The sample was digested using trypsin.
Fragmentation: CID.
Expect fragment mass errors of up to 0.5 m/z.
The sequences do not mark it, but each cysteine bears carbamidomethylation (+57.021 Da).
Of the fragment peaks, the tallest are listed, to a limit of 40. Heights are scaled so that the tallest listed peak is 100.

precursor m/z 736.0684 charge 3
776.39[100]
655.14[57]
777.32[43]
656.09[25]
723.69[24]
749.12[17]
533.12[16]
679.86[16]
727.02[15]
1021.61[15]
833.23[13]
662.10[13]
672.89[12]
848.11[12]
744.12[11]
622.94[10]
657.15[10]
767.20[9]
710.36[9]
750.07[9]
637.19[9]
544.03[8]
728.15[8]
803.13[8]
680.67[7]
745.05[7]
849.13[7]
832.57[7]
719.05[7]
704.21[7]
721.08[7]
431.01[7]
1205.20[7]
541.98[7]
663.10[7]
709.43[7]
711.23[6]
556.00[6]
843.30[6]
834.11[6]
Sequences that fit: {"EVVDVIPPGPELLVSEGESIK": "good, 90%"}
Modifications: none
Peak assignments: 533.12 y5; 541.98 b5; 637.19 b6-H2O; 655.14 b6; 656.09 b6 13C; 662.10 y6; 663.10 y6 13C; 679.86 b13++; 749.12 y7; 750.07 y7 13C; 767.20 y15-H2O++; 776.39 y15++; 833.23 y16++; 848.11 y8; 1021.61 b20-H2O++